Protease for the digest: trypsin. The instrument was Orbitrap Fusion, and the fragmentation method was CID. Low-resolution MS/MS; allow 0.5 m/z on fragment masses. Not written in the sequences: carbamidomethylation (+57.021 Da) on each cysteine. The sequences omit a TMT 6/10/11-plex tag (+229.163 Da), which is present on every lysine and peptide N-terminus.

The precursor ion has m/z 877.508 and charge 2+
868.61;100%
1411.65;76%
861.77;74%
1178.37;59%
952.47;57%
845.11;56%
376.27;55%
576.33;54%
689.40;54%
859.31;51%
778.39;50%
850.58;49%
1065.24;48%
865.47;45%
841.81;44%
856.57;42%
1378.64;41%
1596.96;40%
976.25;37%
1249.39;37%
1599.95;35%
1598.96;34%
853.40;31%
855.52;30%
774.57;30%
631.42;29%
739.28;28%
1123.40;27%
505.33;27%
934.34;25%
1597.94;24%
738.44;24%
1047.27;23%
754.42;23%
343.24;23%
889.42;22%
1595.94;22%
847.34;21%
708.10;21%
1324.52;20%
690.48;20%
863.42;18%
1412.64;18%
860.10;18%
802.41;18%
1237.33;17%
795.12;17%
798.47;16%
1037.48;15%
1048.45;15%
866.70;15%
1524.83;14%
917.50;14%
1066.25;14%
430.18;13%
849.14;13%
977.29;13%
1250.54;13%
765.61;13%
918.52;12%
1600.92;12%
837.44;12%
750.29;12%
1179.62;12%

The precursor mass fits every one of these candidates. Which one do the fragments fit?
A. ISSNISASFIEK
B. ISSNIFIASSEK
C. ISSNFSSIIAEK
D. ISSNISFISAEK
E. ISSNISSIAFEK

Candidate C. The b and y ions that match come to 12 for A, 13 for B, 21 for C, 13 for D and 12 for E.

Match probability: 0.99
Explained peaks:
376.27 → y1
505.33 → y2
576.33 → y3
689.40 → y4
802.41 → y5
889.42 → y6
1324.52 → y10
1411.65 → y11
343.24 → b1
430.18 → b2
631.42 → b4
778.39 → b5
865.47 → b6
952.47 → b7
1378.64 → b11
847.34 → b6-H2O
934.34 → b7-H2O
750.29 → a5
837.44 → a6
1037.48 → a8
868.61 → p-H2O++
690.48 → y4 isotope
1412.64 → y11 isotope